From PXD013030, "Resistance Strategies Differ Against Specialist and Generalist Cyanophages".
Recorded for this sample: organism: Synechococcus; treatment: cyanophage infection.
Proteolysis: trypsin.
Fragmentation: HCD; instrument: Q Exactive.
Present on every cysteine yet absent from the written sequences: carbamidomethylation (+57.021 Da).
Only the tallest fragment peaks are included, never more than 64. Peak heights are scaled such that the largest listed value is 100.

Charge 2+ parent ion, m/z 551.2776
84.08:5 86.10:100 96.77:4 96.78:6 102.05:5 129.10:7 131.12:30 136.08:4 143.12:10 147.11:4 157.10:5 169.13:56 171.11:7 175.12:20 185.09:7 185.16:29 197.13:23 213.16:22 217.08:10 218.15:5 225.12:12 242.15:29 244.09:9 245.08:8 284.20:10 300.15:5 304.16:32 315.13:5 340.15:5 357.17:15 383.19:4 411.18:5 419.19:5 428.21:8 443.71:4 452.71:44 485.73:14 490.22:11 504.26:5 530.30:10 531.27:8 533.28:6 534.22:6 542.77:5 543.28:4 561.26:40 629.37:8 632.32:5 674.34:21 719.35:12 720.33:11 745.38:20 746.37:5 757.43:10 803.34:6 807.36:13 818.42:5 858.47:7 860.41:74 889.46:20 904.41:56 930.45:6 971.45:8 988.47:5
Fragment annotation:
y1 +R	175.12
y2 +E	304.16
y3 +D	419.19
y4 +A	490.22
y5 +A	561.26
y6 +I	674.34
y7 +A	745.38
y8 +D	860.41
y9 +Q	988.47
b2 +LQ	242.15
b3 +D	357.17
b4 +A	428.21
y9-H2O++	485.73
b2-NH3	225.12
b3-NH3	340.15
b4-NH3	411.18
int(DE-CO)	217.08
int(QD)	244.09
int(DE)	245.08
int(DAI)	300.15
int(QDA)	315.13
imm(L/I)	86.10
imm(E)	102.05
Match: LQDAIAADER
Assignment confidence: very strong
Modifications: none; Theoretical neutral mass: 1100.5462 Da; Error: -5.0 ppm; Intensity explained: 48%; Bonds covered: 9 of 9; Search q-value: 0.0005; Observed mass: 1100.541 Da